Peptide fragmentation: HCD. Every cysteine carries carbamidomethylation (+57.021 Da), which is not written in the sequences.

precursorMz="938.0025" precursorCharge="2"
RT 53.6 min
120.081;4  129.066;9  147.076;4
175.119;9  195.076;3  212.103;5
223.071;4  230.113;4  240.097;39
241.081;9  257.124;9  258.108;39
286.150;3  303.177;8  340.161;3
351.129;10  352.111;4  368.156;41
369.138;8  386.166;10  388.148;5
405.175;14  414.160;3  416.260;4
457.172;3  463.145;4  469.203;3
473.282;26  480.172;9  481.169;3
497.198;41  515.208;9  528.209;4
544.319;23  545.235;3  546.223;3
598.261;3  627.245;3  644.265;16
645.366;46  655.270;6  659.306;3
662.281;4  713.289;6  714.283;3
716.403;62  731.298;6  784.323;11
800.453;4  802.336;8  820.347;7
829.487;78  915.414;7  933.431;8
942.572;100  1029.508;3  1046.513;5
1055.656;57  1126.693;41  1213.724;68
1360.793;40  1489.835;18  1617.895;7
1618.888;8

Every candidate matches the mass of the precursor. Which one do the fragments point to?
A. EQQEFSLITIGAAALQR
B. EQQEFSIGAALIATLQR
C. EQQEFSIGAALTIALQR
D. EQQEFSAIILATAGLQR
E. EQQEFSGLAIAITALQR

Candidate D: EQQEFSAIILATAGLQR. b and y ions with a match: 12 for A, 12 for B, 12 for C, 22 for D and 12 for E.

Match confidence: 99%
Interpreted peaks: 120.081: imm(F) | 129.066: AG internal | 175.119: y1+ | 230.113: a2+ | 240.097: b2-H2O+ | 241.081: b2-NH3+ | 257.124: QQ internal | 258.108: b2+ | 286.150: y2-NH3+ | 303.177: y2+ | 368.156: b3-H2O+ | 369.138: b3-NH3+ | 386.166: b3+ | 405.175: QEF internal | 416.260: y3+ | 473.282: y4+ | 497.198: b4-H2O+ | 515.208: b4+ | 544.319: y5+ | 644.265: b5-H2O+ | 645.366: y6+ | 662.281: b5+ | 716.403: y7+ | 731.298: b6-H2O+ | 800.453: y15-H2O++ | 802.336: b7-H2O+ | 820.347: b7+ | 829.487: y8+ | 915.414: b8-H2O+ | 933.431: b8+ | 942.572: y9+ | 1046.513: b9+ | 1055.656: y10+ | 1126.693: y11+ | 1213.724: y12+ | 1360.793: y13+ | 1489.835: y14+ | 1617.895: y15+ | 1618.888: y15+ M+1